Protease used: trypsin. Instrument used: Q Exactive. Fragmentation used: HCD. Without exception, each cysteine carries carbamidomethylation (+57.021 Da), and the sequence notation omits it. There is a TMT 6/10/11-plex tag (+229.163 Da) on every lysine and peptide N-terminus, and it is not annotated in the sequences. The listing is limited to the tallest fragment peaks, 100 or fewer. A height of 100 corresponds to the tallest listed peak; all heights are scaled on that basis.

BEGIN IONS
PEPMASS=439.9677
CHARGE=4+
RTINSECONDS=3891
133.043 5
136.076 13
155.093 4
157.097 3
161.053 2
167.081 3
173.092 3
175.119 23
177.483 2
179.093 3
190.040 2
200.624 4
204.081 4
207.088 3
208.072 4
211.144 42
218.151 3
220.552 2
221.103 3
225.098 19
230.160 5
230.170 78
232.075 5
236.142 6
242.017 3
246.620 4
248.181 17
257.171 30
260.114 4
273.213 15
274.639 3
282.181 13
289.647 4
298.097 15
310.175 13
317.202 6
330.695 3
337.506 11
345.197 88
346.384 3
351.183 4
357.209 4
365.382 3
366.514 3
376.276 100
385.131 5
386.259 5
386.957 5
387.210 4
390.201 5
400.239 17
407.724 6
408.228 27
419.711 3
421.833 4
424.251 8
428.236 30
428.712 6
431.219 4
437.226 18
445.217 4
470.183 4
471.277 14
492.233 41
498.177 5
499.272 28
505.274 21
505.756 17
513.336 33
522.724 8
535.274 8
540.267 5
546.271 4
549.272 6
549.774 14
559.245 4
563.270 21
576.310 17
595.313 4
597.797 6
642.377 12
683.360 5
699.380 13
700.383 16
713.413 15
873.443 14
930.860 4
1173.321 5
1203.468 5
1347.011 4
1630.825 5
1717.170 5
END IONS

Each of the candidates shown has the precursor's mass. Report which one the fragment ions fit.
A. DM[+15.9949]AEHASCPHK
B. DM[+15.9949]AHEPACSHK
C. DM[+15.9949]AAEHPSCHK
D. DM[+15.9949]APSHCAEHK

(D)
Counting the matched b and y ions gives 7 for A, 7 for B, 7 for C and 17 for D.

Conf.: 99%
Peaks accounted for: 133.043: C(cam) immonium; 204.081: internal-CA-CO; 207.088: internal-SH-H2O; 225.098: internal-SH; 230.170: tag ion; 232.075: internal-CA; 257.171: y2++; 298.097: internal-HC; 317.202: a1+; 337.506: y6+++; 345.197: b1+; 357.209: y4++; 366.514: y7+++; 376.276: y1+; 385.131: internal-SHC; 428.236: b2-CH4SO+; 428.712: y5-NH3++; 437.226: y5++; 492.233: b2+; 498.177: internal-HCAE; 499.272: b3-CH4SO+; 505.756: y6++; 513.336: y2+; 522.724: b7++; 535.274: a3+; 540.267: y7-H2O++; 549.272: y7++; 563.270: b3+; 597.797: y8++; 642.377: y3+; 683.360: b5-CH4SO+; 713.413: y4+; 873.443: y5+